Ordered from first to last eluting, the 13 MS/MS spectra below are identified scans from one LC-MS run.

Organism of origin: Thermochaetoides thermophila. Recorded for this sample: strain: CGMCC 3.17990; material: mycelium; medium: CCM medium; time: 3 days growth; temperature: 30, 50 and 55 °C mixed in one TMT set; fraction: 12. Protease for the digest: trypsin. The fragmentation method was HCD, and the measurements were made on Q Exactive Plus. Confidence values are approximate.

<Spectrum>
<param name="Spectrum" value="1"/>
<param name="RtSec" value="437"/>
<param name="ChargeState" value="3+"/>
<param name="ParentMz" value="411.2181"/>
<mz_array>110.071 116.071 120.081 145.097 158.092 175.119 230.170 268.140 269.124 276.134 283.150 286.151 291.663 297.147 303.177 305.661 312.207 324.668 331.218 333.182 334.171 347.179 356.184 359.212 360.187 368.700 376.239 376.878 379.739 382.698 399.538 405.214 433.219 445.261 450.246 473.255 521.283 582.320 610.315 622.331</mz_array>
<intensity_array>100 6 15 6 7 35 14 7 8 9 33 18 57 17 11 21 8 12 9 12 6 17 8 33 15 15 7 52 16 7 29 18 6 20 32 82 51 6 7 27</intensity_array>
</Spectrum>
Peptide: [TMT6plex]-ENHTAFQR
Confidence: 99%
Interpreted peaks: 175.119: y1+ | 303.177: y2+ | 450.246: y3+ | 521.283: y4+ | 622.331: y5+ | 359.212: b1+ | 473.255: b2+ | 610.315: b3+ | 305.661: b3++ | 356.184: b4++ | 158.092: y1-NH3+ | 286.151: y2-NH3+ | 433.219: y3-NH3+ | 297.147: b3-NH3++ | 347.179: b4-H2O++ | 382.698: b5-H2O++ | 331.218: a1+ | 445.261: a2+ | 582.320: a3+ | 405.214: precursor-H2O+++ | 276.134: int FQ | 110.071: imm H | 120.081: imm F | 230.170: intact tag

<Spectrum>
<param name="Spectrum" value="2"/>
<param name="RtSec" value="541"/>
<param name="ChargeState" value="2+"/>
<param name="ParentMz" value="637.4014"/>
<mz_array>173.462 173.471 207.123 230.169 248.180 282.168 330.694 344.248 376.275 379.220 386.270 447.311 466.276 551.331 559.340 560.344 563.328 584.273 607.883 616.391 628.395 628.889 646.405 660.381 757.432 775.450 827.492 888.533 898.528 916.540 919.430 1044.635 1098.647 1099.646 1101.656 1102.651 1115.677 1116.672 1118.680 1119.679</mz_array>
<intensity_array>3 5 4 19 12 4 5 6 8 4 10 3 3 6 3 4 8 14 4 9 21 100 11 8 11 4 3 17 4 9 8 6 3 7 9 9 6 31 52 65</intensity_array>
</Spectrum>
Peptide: [TMT6plex]-RLEAQAK[TMT6plex]
Confidence: 95%
Interpreted peaks: 376.275: y1+ | 447.311: y2+ | 646.405: y4+ | 775.450: y5+ | 888.533: y6+ | 386.270: b1+ | 628.395: b3+ | 827.492: b5+ | 898.528: b6+ | 757.432: y5-H2O+ | 379.220: y5-H2O++ | 628.889: precursor-NH3++ | 230.169: intact tag

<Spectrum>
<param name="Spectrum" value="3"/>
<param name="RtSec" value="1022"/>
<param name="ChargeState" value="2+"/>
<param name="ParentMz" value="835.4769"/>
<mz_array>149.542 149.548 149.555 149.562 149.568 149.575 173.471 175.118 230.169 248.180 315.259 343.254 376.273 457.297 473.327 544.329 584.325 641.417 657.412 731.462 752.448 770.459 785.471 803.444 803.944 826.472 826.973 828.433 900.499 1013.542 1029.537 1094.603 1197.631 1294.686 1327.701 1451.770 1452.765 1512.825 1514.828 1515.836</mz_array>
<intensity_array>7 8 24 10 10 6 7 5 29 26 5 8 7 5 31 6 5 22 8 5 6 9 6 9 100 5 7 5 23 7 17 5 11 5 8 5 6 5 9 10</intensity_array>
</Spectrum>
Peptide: [TMT6plex]-INSIQDEPAPK[TMT6plex]
Confidence: 99%
Interpreted peaks: 376.273: y1+ | 473.327: y2+ | 641.417: y4+ | 770.459: y5+ | 1013.542: y7+ | 1327.701: y10+ | 343.254: b1+ | 457.297: b2+ | 544.329: b3+ | 657.412: b4+ | 785.471: b5+ | 900.499: b6+ | 1029.537: b7+ | 1197.631: b9+ | 1294.686: b10+ | 752.448: y5-H2O+ | 315.259: a1+ | 826.472: precursor-H2O++ | 826.973: precursor-NH3++ | 230.169: intact tag

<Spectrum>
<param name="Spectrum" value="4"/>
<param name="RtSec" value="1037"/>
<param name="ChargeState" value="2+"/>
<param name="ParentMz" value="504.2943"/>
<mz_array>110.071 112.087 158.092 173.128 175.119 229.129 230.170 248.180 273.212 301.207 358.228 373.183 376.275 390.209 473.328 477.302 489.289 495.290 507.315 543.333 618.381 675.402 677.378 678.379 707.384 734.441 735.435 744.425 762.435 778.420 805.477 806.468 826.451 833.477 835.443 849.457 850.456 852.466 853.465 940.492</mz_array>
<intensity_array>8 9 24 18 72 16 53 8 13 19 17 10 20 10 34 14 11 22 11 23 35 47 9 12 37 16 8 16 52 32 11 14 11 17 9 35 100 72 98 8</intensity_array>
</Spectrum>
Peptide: [TMT6plex]-AGFLGSAR
Confidence: 99%
Interpreted peaks: 175.119: y1+ | 390.209: y4+ | 707.384: y7+ | 301.207: b1+ | 358.228: b2+ | 618.381: b4+ | 675.402: b5+ | 762.435: b6+ | 833.477: b7+ | 158.092: y1-NH3+ | 229.129: y2-NH3+ | 373.183: y4-NH3+ | 744.425: b6-H2O+ | 273.212: a1+ | 477.302: a3+ | 734.441: a6+ | 805.477: a7+ | 495.290: precursor-H2O++ | 112.087: imm R-NH3 | 230.170: intact tag

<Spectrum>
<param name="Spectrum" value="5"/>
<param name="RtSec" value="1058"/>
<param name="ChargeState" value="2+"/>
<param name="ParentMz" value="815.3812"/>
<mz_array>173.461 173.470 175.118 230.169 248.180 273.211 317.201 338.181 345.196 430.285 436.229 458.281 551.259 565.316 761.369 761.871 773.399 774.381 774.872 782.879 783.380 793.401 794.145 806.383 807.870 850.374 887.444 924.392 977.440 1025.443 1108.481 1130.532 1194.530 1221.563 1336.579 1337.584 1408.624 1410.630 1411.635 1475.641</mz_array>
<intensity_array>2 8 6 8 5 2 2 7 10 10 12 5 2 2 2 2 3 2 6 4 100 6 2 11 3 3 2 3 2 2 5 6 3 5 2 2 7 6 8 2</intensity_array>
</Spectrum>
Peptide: [TMT6plex]-DIM[Oxidation]TMNQDNFR
Confidence: 99%
Interpreted peaks: 175.118: y1+ | 436.229: y3+ | 551.259: y4+ | 924.392: y7+ | 1025.443: y8+ | 345.196: b1+ | 458.281: b2+ | 1194.530: b8+ | 1108.481: y9-CH4SO+ | 1221.563: y10-CH4SO+ | 773.399: b5-CH4SO+ | 887.444: b6-CH4SO+ | 1130.532: b8-CH4SO+ | 317.201: a1+ | 430.285: a2+ | 783.380: precursor-CH4SO++ | 230.169: intact tag

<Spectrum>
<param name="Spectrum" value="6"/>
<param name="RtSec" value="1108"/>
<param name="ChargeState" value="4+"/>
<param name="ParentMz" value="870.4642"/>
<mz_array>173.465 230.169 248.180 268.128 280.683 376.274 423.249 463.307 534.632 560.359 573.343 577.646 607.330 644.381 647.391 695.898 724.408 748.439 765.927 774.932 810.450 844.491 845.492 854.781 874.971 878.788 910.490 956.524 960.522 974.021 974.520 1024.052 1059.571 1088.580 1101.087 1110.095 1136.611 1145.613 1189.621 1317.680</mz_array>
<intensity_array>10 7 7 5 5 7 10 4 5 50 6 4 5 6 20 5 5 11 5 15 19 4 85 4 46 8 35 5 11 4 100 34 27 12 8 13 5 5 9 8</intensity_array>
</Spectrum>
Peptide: [TMT6plex]-TLEAPVRPPAEGTAEAQVATATNEPTSPSK[TMT6plex]
Confidence: 99%
Interpreted peaks: 376.274: y1+ | 463.307: y2+ | 560.359: y3+ | 280.683: y3++ | 647.391: y4+ | 748.439: y5+ | 845.492: y6+ | 423.249: y6++ | 1088.580: y8+ | 1189.621: y9+ | 573.343: b3+ | 644.381: b4+ | 695.898: b11++ | 724.408: b12++ | 774.932: b13++ | 810.450: b14++ | 874.971: b15++ | 910.490: b16++ | 1024.052: b18++ | 1059.571: b19++ | 1110.095: b20++ | 1145.613: b21++ | 1317.680: b24++ | 956.524: y7-H2O+ | 765.927: b13-H2O++ | 1101.087: b20-H2O++ | 1136.611: b21-H2O++ | 230.169: intact tag

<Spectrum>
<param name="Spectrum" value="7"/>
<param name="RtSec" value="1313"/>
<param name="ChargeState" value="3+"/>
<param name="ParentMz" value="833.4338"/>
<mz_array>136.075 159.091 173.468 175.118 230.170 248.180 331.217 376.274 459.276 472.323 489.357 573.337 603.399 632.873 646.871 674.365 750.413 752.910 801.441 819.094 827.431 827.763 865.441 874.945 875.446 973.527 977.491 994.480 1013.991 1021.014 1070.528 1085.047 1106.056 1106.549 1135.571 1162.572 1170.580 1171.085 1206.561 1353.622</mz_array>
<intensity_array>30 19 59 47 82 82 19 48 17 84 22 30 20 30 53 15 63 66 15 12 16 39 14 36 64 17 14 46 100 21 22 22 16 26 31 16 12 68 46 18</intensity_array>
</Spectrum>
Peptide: [TMT6plex]-TQSQGGK[TMT6plex]FPDEDYDLALR
Confidence: 99%
Interpreted peaks: 175.118: y1+ | 472.323: y4+ | 750.413: y6+ | 865.441: y7+ | 994.480: y8+ | 1206.561: y10+ | 1353.622: y11+ | 331.217: b1+ | 459.276: b2+ | 674.365: b4+ | 573.337: b7++ | 646.871: b8++ | 752.910: b10++ | 874.945: b12++ | 1013.991: b14++ | 1070.528: b15++ | 1106.056: b16++ | 875.446: y13-H2O++ | 827.431: precursor-H2O+++ | 827.763: precursor-NH3+++ | 136.075: imm Y | 230.170: intact tag | 1106.549: b16++ M+1

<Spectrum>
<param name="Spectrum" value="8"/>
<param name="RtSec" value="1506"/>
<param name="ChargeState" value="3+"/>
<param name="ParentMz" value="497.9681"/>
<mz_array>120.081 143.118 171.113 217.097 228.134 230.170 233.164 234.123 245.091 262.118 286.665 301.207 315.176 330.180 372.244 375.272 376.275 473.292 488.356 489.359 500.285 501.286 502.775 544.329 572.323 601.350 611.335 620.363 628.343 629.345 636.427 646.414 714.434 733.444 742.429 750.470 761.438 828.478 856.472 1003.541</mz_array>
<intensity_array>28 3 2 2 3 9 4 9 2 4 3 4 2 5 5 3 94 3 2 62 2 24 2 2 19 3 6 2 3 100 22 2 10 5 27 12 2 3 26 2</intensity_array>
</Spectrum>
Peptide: [TMT6plex]-AAEAGLNFIK[TMT6plex]
Confidence: 99%
Interpreted peaks: 376.275: y1+ | 489.359: y2+ | 636.427: y3+ | 750.470: y4+ | 301.207: b1+ | 372.244: b2+ | 501.286: b3+ | 572.323: b4+ | 629.345: b5+ | 742.429: b6+ | 856.472: b7+ | 1003.541: b8+ | 733.444: y4-NH3+ | 611.335: b5-H2O+ | 473.292: a3+ | 544.329: a4+ | 601.350: a5+ | 714.434: a6+ | 828.478: a7+ | 143.118: int GL-CO | 171.113: int GL | 228.134: int LN | 234.123: int NF-CO | 262.118: int NF | 120.081: imm F | 230.170: intact tag

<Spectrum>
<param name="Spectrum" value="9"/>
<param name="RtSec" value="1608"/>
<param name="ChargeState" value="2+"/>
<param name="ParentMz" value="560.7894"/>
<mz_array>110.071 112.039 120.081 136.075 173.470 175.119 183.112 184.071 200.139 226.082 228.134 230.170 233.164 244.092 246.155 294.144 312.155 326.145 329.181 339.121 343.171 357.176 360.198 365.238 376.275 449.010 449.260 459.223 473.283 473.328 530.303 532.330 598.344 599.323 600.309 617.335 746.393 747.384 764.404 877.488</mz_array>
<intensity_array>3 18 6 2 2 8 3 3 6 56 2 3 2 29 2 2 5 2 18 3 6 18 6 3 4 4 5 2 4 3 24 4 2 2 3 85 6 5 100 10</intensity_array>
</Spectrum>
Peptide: [Acetyl]-SNLFSGINAR
Confidence: 99%
Interpreted peaks: 175.119: y1+ | 246.155: y2+ | 360.198: y3+ | 473.283: y4+ | 530.303: y5+ | 617.335: y6+ | 764.404: y7+ | 877.488: y8+ | 244.092: b2+ | 357.176: b3+ | 343.171: y3-NH3+ | 599.323: y6-H2O+ | 600.309: y6-NH3+ | 746.393: y7-H2O+ | 747.384: y7-NH3+ | 226.082: b2-H2O+ | 329.181: a3+ | 200.139: int NL-CO | 228.134: int NL | 120.081: imm F

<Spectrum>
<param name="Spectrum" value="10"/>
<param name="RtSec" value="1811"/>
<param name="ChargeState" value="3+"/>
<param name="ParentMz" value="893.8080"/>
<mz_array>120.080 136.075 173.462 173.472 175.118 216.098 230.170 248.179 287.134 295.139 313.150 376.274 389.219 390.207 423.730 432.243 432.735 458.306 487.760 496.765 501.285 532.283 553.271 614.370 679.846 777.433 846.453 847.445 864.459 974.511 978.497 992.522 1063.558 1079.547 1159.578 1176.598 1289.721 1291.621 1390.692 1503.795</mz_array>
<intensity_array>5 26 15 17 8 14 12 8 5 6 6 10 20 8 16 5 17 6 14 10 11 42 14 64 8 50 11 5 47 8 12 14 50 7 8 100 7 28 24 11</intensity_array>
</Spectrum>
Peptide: [TMT6plex]-AEALYSQALIVDPTNPTLYTNR
Confidence: 99%
Interpreted peaks: 175.118: y1+ | 390.207: y3+ | 553.271: y4+ | 432.735: y7++ | 978.497: y8+ | 1079.547: y9+ | 1176.598: y10+ | 1291.621: y11+ | 1390.692: y12+ | 501.285: b3+ | 614.370: b4+ | 777.433: b5+ | 864.459: b6+ | 992.522: b7+ | 1063.558: b8+ | 1289.721: b10+ | 423.730: y7-H2O++ | 1159.578: y10-NH3+ | 846.453: b6-H2O+ | 974.511: b7-H2O+ | 216.098: int SQ | 287.134: int SQA | 295.139: int PTN-H2O | 313.150: int PTN | 136.075: imm Y | 230.170: intact tag

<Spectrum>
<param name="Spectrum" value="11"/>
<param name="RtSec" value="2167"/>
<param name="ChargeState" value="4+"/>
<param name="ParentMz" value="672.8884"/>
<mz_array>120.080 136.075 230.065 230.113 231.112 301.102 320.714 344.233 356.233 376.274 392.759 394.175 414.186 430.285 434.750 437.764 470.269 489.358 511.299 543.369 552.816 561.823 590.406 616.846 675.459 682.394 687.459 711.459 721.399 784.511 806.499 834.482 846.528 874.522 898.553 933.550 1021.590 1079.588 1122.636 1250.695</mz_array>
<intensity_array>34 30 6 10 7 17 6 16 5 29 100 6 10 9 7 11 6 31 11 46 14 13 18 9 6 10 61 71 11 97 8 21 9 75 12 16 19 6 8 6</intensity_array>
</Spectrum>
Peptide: [TMT6plex]-SILPAYFTQLIGDAANPPTLK[TMT6plex]
Confidence: 99%
Interpreted peaks: 376.274: y1+ | 489.358: y2+ | 590.406: y3+ | 687.459: y4+ | 344.233: y4++ | 784.511: y5+ | 392.759: y5++ | 898.553: y6+ | 834.482: y14++ | 430.285: b2+ | 543.369: b3+ | 711.459: b5+ | 874.522: b6+ | 1021.590: b7+ | 1122.636: b8+ | 1250.695: b9+ | 846.528: a6+ | 230.113: int TQ | 120.080: imm F | 136.075: imm Y

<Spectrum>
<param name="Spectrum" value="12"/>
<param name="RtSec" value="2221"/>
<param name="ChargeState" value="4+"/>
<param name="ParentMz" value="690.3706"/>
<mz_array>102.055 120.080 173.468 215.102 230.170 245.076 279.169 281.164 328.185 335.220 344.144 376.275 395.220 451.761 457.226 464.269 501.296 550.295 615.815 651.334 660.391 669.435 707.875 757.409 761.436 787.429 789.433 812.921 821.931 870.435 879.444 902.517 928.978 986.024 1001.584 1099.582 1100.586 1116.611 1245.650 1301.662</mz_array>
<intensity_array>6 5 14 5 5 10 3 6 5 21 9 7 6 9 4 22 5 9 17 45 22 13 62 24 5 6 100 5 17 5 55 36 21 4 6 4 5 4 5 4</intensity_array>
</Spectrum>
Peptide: [TMT6plex]-YAPVEIVDEVIAMWEDHRK[TMT6plex]
Confidence: 99%
Interpreted peaks: 376.275: y1+ | 669.435: y3+ | 335.220: y3++ | 1099.582: y6+ | 550.295: y6++ | 615.815: y7++ | 1301.662: y8+ | 651.334: y8++ | 707.875: y9++ | 757.409: y10++ | 821.931: y11++ | 879.444: y12++ | 928.978: y13++ | 464.269: b2+ | 660.391: b4+ | 789.433: b5+ | 902.517: b6+ | 1001.584: b7+ | 1116.611: b8+ | 1245.650: b9+ | 812.921: y11-H2O++ | 870.435: y12-H2O++ | 761.436: a5+ | 215.102: int VD | 245.076: int DE | 328.185: int IVD | 344.144: int VDE | 457.226: int EIVD | 102.055: imm E | 230.170: intact tag | 1100.586: y6+ M+1

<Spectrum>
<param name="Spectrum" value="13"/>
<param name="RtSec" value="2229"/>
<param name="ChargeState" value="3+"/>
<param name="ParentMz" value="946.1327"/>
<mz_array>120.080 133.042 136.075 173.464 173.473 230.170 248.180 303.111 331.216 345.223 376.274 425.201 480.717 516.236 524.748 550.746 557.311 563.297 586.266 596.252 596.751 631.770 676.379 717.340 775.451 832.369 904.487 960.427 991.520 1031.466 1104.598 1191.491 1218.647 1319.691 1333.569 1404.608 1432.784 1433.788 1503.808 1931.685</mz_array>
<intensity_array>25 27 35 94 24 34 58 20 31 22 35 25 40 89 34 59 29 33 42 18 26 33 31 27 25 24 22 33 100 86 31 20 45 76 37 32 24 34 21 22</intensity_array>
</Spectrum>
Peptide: [TMT6plex]-TPEC[Carbamidomethyl]DQAC[Carbamidomethyl]AAALTNLSEVLSMLGR
Confidence: 99%
Interpreted peaks: 345.223: y3+ | 563.297: y5+ | 676.379: y6+ | 775.451: y7+ | 904.487: y8+ | 991.520: y9+ | 1104.598: y10+ | 1218.647: y11+ | 1319.691: y12+ | 1432.784: y13+ | 1503.808: y14+ | 331.216: b1+ | 557.311: b3+ | 717.340: b4+ | 832.369: b5+ | 960.427: b6+ | 1031.466: b7+ | 1191.491: b8+ | 1333.569: b10+ | 1404.608: b11+ | 303.111: int AC[Carbamidomethyl]A | 133.042: imm C(cam) | 230.170: intact tag | 1433.788: y13+ M+1